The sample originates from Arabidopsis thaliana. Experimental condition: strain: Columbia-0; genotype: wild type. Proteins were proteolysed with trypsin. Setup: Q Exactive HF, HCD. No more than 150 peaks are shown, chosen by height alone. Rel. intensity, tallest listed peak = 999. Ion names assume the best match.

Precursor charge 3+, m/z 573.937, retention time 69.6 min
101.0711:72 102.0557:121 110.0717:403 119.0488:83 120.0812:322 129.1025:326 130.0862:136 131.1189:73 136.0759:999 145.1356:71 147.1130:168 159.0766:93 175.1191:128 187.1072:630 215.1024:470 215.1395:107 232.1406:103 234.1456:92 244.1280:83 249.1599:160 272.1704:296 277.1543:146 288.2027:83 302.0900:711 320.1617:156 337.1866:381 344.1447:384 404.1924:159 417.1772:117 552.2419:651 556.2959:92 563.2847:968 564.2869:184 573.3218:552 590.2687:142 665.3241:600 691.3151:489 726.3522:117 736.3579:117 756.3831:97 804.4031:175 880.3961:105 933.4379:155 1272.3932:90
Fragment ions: 147.11 -> y1 +K; 337.19 -> y2 +W(kyn); 563.28 -> y4 +PE; 726.35 -> y5 +Y; 552.24 -> b5; 665.32 -> b6 +I; 736.36 -> b7 +A; 129.10 -> y1-H2O; 130.09 -> y1-NH3; 320.16 -> y2-NH3; 880.40 -> y7-NH3; 159.08 -> internal AS; 417.18 -> internal PEW(kyn); 102.06 -> imm E; 110.07 -> imm H; 136.08 -> imm Y; 564.29 -> y4 isotope
Call: DLHDAIASGNYPEW(kyn)K
Assignment confidence: 90%
Competing matches: none in contention
Modified residues: oxidation to kynurenine on W14
Formula: C76H110N20O26
Calculated monoisotopic mass: 1718.7900 Da
Explained intensity: 49%
Residues whose order the peaks leave open: D1-A5, S8-N10, P12-E13